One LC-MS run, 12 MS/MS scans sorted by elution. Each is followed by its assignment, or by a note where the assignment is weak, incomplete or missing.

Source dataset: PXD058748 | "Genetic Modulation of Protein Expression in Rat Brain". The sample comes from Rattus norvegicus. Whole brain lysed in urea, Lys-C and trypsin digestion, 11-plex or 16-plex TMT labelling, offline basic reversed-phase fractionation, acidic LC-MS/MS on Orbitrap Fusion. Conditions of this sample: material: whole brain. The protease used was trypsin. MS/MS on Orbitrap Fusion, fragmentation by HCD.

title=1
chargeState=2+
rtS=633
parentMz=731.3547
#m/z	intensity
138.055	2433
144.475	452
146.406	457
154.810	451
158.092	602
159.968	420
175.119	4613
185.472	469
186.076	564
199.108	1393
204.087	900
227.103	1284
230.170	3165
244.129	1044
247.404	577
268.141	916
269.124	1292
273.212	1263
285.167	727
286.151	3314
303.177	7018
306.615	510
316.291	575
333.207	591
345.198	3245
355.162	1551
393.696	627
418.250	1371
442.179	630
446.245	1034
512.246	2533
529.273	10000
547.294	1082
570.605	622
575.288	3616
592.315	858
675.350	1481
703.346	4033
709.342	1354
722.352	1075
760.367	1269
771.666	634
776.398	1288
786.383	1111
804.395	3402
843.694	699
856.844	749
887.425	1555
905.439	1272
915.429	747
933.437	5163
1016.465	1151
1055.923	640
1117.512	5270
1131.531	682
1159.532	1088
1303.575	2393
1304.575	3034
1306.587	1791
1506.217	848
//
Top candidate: [TMT6plex]-DTEQTEPEQR
Confidence: high
Identified fragments:
158.092: y1-NH3
175.119: y1
199.108: internal EP-CO
227.103: internal EP
230.170: cleaved tag
285.167: y2-H2O
286.151: y2-NH3
303.177: y2
345.198: b1
355.162: internal PEQ
418.250: a2
446.245: b2
512.246: y4-NH3
529.273: y4
547.294: a3
575.288: b3
675.350: a4
703.346: b4
722.352: prec-H2O(2+)
776.398: a5
786.383: b5-H2O
804.395: b5
887.425: y7
905.439: a6
915.429: b6-H2O
933.437: b6
1016.465: y8
1117.512: y9
1131.531: a8
1159.532: b8

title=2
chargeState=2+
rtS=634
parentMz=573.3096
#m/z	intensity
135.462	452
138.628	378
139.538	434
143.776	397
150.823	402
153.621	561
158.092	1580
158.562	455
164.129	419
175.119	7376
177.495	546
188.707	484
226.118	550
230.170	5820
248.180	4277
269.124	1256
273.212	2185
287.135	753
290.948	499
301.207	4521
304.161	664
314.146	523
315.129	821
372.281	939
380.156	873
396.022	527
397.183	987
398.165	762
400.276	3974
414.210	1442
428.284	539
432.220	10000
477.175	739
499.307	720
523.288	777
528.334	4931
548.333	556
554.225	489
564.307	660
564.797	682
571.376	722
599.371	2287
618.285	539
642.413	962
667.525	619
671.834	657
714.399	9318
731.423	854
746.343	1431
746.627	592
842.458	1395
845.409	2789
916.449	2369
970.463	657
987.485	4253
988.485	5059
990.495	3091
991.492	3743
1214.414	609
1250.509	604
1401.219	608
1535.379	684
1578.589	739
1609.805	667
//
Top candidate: [TMT6plex]-AVQADQER
Confidence: high
Identified fragments:
158.092: y1-NH3
175.119: y1
230.170: cleaved tag
273.212: a1
287.135: y2-NH3
301.207: b1
304.161: y2
315.129: internal QAD
372.281: a2
400.276: b2
414.210: y3-H2O
432.220: y3
528.334: b3
564.307: prec-H2O(2+)
564.797: prec-NH3(2+)
571.376: a4
599.371: b4
618.285: y5
714.399: b5
746.343: y6
842.458: b6
845.409: y7

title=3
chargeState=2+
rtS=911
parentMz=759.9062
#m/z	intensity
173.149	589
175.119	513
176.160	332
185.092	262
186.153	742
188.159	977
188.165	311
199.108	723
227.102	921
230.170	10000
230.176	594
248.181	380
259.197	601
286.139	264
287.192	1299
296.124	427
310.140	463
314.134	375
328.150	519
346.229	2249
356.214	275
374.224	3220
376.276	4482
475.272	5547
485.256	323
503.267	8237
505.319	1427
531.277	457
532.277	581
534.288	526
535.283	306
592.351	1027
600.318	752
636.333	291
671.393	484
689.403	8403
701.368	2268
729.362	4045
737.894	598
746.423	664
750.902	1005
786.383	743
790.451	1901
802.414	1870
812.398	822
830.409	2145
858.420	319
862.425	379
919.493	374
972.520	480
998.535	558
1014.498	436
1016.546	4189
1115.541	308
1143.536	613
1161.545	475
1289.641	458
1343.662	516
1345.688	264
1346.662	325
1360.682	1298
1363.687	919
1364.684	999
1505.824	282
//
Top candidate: [TMT6plex]-GSEPETPSEK[TMT6plex]
Confidence: high
Identified fragments:
185.092: internal PS
199.108: internal TP
227.102: internal EP
230.170: cleaved tag
259.197: a1
286.139: internal TPS
287.192: b1
296.124: internal SEP-H2O
310.140: internal PET-H2O
314.134: internal SEP
328.150: internal PET
346.229: a2
356.214: b2-H2O
374.224: b2
376.276: y1
475.272: a3
485.256: b3-H2O
503.267: b3
505.319: y2
592.351: y3
600.318: b4
671.393: y4-H2O
689.403: y4
701.368: a5
729.362: b5
750.902: prec-H2O(2+)
790.451: y5
802.414: a6
812.398: b6-H2O
830.409: b6
919.493: y6
998.535: y7-H2O
1014.498: b8
1016.546: y7
1115.541: a9
1143.536: b9

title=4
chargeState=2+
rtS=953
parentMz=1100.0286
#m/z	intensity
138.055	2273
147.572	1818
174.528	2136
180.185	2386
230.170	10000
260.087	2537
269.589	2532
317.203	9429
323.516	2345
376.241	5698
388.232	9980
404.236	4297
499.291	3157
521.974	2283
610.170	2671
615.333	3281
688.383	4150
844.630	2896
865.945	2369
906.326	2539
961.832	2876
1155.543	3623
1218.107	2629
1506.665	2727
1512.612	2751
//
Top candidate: [TMT6plex]-SSPGGTPSGSPGPGSQEDVGGR
Confidence: low
Identified fragments:
230.170: cleaved tag
317.203: b1
376.241: a2
388.232: y4
404.236: b2
615.333: b5
1155.543: y12

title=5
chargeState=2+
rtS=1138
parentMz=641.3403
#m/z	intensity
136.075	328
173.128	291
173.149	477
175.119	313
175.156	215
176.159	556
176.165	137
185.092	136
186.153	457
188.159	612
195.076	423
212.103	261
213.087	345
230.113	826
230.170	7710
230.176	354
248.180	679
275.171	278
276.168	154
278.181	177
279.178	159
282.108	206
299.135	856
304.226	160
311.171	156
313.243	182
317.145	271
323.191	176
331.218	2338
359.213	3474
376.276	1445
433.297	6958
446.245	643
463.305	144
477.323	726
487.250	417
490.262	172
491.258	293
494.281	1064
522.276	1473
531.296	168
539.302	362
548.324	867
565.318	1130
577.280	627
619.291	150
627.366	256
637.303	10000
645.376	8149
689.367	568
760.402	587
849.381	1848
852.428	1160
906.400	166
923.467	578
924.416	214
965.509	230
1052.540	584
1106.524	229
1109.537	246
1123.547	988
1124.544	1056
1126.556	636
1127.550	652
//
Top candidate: [TMT6plex]-EYDPDGK[TMT6plex]
Confidence: high
Identified fragments:
136.075: immonium Y
185.092: internal DP-CO
213.087: internal DP
230.170: cleaved tag
323.191: y4(2+)
331.218: a1
359.213: b1
376.276: y1
433.297: y2
494.281: a2
522.276: b2
531.296: y3-NH3
548.324: y3
619.291: b3-H2O
627.366: y4-H2O
637.303: b3
645.376: y4
760.402: y5
849.381: b5
906.400: b6
923.467: y6

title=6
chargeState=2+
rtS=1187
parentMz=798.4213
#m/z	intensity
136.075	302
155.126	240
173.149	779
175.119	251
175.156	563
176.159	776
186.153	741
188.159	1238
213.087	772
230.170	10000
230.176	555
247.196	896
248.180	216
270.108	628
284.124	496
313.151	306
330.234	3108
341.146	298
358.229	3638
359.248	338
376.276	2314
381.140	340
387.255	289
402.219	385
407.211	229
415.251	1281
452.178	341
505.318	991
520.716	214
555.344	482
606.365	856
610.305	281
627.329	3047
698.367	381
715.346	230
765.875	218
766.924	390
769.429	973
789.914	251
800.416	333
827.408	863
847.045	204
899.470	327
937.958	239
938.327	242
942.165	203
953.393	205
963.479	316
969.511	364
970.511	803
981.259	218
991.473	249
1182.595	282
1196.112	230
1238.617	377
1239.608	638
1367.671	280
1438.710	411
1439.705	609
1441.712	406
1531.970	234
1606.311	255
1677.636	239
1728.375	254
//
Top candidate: [TMT6plex]-QGPDAEYTEK[TMT6plex]
Confidence: high
Identified fragments:
136.075: immonium Y
213.087: internal PD
230.170: cleaved tag
270.108: internal GPD
284.124: internal PDA
330.234: a1
341.146: internal GPDA
358.229: b1
359.248: y1-NH3
376.276: y1
387.255: a2
415.251: b2
505.318: y2
606.365: y3
610.305: b4-NH3
627.329: b4
698.367: b5
769.429: y4
789.914: prec-NH3(2+)
827.408: b6
969.511: y6
1238.617: y9

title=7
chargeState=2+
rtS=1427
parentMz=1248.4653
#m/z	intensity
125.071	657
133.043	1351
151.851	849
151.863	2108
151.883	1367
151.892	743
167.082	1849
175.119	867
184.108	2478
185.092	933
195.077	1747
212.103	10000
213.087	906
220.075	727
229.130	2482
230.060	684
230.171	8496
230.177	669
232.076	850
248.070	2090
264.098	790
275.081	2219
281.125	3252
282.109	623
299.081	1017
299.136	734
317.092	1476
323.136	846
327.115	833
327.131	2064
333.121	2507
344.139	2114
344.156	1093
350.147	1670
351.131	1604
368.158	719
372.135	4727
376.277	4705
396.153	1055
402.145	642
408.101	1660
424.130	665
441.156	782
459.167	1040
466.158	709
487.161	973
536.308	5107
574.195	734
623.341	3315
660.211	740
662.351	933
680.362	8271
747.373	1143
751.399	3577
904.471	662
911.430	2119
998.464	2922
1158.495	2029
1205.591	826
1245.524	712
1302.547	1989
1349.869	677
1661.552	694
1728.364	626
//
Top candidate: [Acetyl]-MDPNC[Carbamidomethyl]SC[Carbamidomethyl]ATDGSC[Carbamidomethyl]SC[Carbamidomethyl]AGSC[Carbamidomethyl]K[TMT6plex]
Confidence: high
Identified fragments:
133.043: immonium C(cam)
230.171: cleaved tag
327.131: internal DPN
333.121: internal C[Carbamidomethyl]AT
372.135: internal PNC[Carbamidomethyl]
376.277: y1
408.101: internal C[Carbamidomethyl]SC[Carbamidomethyl]
459.167: internal PNC[Carbamidomethyl]S
487.161: internal DPNC[Carbamidomethyl]
536.308: y2
623.341: y3
660.211: b5
662.351: y4-H2O
680.362: y4
751.399: y5
911.430: y6
998.464: y7
1158.495: y8
1245.524: y9
1302.547: y10

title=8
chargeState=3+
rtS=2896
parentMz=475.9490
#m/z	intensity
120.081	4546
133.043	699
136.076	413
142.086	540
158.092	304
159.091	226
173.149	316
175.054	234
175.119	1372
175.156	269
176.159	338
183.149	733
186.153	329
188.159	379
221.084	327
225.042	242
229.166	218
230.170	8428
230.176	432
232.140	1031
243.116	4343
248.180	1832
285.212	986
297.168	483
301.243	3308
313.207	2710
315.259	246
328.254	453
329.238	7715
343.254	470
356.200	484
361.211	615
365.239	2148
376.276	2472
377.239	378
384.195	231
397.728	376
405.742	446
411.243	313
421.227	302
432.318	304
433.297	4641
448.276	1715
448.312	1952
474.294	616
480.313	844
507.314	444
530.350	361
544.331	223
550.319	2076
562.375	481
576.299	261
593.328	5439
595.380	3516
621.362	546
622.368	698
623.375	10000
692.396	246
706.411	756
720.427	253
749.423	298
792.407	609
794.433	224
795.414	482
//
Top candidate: [TMT6plex]-VFFPLC[Carbamidomethyl]GK[TMT6plex]
Confidence: high
Identified fragments:
120.081: immonium F
133.043: immonium C(cam)
230.170: cleaved tag
297.168: y3(2+)
301.243: a1
329.238: b1
376.276: y1
433.297: y2
448.312: a2
576.299: y3-NH3
593.328: y3
595.380: a3
623.375: b3
706.411: y4
720.427: b4

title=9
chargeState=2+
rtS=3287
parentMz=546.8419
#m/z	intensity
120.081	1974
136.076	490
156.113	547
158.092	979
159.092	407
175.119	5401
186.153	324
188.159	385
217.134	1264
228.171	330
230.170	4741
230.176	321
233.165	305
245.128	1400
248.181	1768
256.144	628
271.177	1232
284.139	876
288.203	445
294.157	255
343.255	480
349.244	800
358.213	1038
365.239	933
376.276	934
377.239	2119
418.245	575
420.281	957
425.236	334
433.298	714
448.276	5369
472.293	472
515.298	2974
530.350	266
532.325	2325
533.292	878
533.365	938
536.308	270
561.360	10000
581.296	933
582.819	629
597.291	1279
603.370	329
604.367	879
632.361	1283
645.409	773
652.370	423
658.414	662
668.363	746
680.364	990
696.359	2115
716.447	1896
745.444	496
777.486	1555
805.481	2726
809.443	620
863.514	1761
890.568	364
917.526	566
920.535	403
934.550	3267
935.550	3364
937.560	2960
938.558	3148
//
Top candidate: [TMT6plex]-FALPFLR
Confidence: high
Identified fragments:
120.081: immonium F
158.092: y1-NH3
175.119: y1
217.134: internal PF-CO
230.170: cleaved tag
245.128: internal PF
271.177: y2-NH3
288.203: y2
349.244: a1
358.213: internal LPF
377.239: b1
418.245: y3-NH3
420.281: a2
448.276: b2
515.298: y4-NH3
532.325: y4
533.365: a3
561.360: b3
645.409: y5
658.414: b4
716.447: y6
777.486: a5
805.481: b5

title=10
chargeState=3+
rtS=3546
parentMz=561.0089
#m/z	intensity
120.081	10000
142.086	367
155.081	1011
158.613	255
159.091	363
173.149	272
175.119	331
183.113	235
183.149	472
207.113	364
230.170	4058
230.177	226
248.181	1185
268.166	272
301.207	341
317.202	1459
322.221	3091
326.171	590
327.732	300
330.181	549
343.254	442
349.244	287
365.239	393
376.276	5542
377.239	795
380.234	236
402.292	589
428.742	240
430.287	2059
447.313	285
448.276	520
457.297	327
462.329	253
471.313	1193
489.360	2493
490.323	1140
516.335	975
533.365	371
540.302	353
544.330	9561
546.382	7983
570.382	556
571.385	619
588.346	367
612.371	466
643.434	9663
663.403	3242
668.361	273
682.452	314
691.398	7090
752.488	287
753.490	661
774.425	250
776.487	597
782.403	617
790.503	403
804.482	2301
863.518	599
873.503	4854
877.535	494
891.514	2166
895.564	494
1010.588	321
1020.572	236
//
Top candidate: [TMT6plex]-SLNFLSFPGLK[TMT6plex]
Confidence: high
Identified fragments:
120.081: immonium F
155.081: internal PG
230.170: cleaved tag
268.166: internal PGL
317.202: b1
322.221: y4(2+)
376.276: y1
402.292: a2
430.287: b2
489.360: y2
516.335: a3
544.330: b3
546.382: y3
643.434: y4
663.403: a4
691.398: b4
776.487: a5
790.503: y5
804.482: b5
863.518: a6
873.503: b6-H2O
877.535: y6
891.514: b6
1020.572: b7-H2O

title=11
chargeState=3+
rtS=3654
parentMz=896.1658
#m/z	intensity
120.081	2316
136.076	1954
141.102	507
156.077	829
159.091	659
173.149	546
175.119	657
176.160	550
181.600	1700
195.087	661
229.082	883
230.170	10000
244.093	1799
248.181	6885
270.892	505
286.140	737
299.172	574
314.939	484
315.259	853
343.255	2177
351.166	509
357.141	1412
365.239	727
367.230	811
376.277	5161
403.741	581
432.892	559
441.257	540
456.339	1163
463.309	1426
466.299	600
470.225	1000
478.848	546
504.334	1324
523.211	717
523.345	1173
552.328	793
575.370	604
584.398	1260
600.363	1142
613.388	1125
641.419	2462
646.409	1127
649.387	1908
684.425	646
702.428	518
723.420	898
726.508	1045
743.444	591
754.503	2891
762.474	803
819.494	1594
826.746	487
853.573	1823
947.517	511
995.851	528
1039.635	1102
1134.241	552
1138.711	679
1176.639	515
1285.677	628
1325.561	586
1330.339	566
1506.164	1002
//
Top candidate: [TMT6plex]-ILQGLVEGVTYPAC[Carbamidomethyl]HGIWSK[TMT6plex]
Confidence: high
Identified fragments:
136.076: immonium Y
159.091: immonium W
230.170: cleaved tag
286.140: internal VEG
299.172: internal LQG
315.259: a1
343.255: b1
376.277: y1
456.339: b2
463.309: y2
523.211: internal PAC[Carbamidomethyl]HG
584.398: b3
641.419: b4
649.387: y3
726.508: a5
754.503: b5
762.474: y4
819.494: y5
853.573: b6
1039.635: b8
1138.711: b9

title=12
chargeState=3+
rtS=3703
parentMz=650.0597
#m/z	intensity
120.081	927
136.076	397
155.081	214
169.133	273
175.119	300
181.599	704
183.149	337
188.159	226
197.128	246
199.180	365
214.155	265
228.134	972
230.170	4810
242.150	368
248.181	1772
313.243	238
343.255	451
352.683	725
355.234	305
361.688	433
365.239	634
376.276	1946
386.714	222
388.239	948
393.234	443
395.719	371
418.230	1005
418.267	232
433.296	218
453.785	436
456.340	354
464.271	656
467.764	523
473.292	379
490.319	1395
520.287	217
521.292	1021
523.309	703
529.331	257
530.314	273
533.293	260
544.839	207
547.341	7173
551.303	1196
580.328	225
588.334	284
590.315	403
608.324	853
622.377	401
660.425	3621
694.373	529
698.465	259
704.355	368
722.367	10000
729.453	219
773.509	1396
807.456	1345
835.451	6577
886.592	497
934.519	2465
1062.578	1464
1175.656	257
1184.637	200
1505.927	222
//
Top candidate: [TMT6plex]-YAGSNIVQLLIGNK[TMT6plex]
Confidence: high
Identified fragments:
136.076: immonium Y
214.155: internal QL-CO
228.134: internal NI
230.170: cleaved tag
242.150: internal QL
355.234: internal QLL
365.239: a1
376.276: y1
393.234: b1
464.271: b2
473.292: y2-NH3
490.319: y2
521.292: b3
529.331: y3-H2O
530.314: y3-NH3
547.341: y3
580.328: a4
590.315: b4-H2O
608.324: b4
660.425: y4
694.373: a5
704.355: b5-H2O
722.367: b5
773.509: y5
807.456: a6
835.451: b6
886.592: y6
934.519: b7
1062.578: b8
1175.656: b9